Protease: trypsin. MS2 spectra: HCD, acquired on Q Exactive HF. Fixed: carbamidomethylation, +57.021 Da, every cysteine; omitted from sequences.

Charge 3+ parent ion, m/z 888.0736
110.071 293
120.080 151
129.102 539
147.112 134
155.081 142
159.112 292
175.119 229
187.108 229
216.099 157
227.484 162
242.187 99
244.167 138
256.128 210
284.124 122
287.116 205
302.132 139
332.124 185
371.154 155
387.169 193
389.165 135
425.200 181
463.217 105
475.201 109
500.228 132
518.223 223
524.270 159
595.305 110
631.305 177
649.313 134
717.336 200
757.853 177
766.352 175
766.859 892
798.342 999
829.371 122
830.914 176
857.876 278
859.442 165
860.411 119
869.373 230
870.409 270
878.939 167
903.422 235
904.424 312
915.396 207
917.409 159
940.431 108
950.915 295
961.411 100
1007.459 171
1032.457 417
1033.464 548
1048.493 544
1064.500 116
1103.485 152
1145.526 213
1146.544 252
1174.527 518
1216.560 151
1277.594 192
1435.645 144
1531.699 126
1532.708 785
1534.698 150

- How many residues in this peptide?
  The peptide has 25 residues.

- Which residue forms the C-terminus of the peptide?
  Methionine (M)

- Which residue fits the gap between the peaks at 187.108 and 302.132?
  Taking the difference yields 115.024, in agreement with aspartate (D), residue mass 115.027.

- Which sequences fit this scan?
  SVDSFLLADGPEEQPHAAPPESTHM (99%)

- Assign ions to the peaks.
  imm(H) 110.071
imm(F) 120.080
a2 159.112
b2 187.108
b3-18 284.124
y2 287.116
b3 302.132
b4-18 371.154
b4 389.165
DSFL internal 463.217
y4 475.201
b5-18 518.223
b6-18 631.305
b6 649.313
y7 798.342
y15(2+) 829.371
y16(2+) 857.876
y8 869.373
y17(2+) 915.396
y9 940.431
y18(2+) 950.915
y19(2+) 1007.459
y11 1174.527

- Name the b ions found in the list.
  b2, b3, b4 and b6.

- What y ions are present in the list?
  y2, y4, y7, y8, y9, y11, y15, y16, y17, y18 and y19.

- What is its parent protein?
  Sodium/hydrogen exchanger (SLC9A3, F1MU00), residues 811 to 835.

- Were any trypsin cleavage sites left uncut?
  None present.